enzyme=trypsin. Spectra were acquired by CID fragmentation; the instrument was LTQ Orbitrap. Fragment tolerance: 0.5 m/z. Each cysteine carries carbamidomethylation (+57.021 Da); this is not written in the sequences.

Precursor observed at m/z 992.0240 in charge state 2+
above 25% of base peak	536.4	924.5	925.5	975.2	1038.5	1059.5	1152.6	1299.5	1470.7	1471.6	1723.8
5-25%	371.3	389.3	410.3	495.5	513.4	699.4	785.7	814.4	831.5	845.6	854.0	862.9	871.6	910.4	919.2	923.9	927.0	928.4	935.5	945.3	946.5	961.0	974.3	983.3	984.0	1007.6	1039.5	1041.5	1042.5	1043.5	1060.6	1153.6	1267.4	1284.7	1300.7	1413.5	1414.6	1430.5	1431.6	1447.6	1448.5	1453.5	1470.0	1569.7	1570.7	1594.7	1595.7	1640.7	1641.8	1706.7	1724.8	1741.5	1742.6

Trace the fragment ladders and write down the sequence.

A precursor at m/z 992.0240 with charge 2+ means a neutral mass of 1982.033 Da.

From a start of water plus a proton (19.018), the y ions read from the C-terminal end:
y ion 389.3: +370.3 = unidentified residues
y ion 536.4: +147.1 = F
y ion 699.4: +163.0 = Y
y ion 924.5: +225.1 = a gap that could be K/Q + P
y ion 1038.5: +114.0 = N
y ion 1152.6: +114.1 = N
y ion 1299.5: +146.9 = F
y ion 1413.5: +114.0 = N
y ion 1470.7: +57.2 = G
y ion 1569.7: +99.0 = V
y ion 1640.7: +71.0 = A
y ion 1741.5: +100.8 = T
How far from the last y ion to MH+? 241.5 = a gap that could be K/Q + L/I

b series read N-terminus first; origin at a proton (1.007):
b ion 513.4: +512.4 = unidentified residues
b ion 831.5: +318.1 = unidentified residues
b ion 945.3: +113.8 = N
b ion 1059.5: +114.2 = N
b ion 1284.7: +225.2 = a gap that could be K/Q + P
b ion 1447.6: +162.9 = Y
b ion 1594.7: +147.1 = F
b ion 1723.8: +129.1 = E
Spacing between the final b ion and MH+ minus water: 241.2 = a gap that could be K/Q + L/I

From these steps alone: <gap 241.5>TAVGNFNN<gap 225.2>YFE<gap 241.2>.

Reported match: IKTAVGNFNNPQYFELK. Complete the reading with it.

IK weighs 241.179, for the gap of 241.5.
PQ weighs 225.111, for the gap of 225.2.
LK weighs 241.179, for the gap of 241.2.
Its calculated mass is 1982.026 Da, and the precursor gives 1982.033.

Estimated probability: 0.99
Annotation: [(371.3, "y3-H2O"), (389.3, "y3"), (495.5, "b5-H2O"), (513.4, "b5"), (536.4, "y4"), (699.4, "y5"), (785.7, "y13²⁺"), (814.4, "b8-NH3"), (831.5, "b8"), (871.6, "y15²⁺"), (919.2, "b16²⁺"), (924.5, "y7"), (925.5, "y7 isotope"), (928.4, "b9-NH3"), (935.5, "y16²⁺"), (945.3, "b9"), (1038.5, "y8"), (1039.5, "y8 isotope"), (1041.5, "b10-H2O"), (1042.5, "b10-NH3"), (1043.5, "b10-NH3 isotope"), (1059.5, "b10"), (1060.6, "b10 isotope"), (1152.6, "y9"), (1153.6, "y9 isotope"), (1284.7, "b12"), (1299.5, "y10"), (1413.5, "y11"), (1414.6, "y11 isotope"), (1430.5, "b13-NH3"), (1431.6, "b13-NH3 isotope"), (1447.6, "b13"), (1448.5, "b13 isotope"), (1453.5, "y12-NH3"), (1470.7, "y12"), (1471.6, "y12 isotope"), (1569.7, "y13"), (1570.7, "y13 isotope"), (1594.7, "b14"), (1595.7, "b14 isotope"), (1640.7, "y14"), (1641.8, "y14 isotope"), (1706.7, "b15-NH3"), (1723.8, "b15"), (1724.8, "b15 isotope"), (1741.5, "y15"), (1742.6, "y15 isotope")]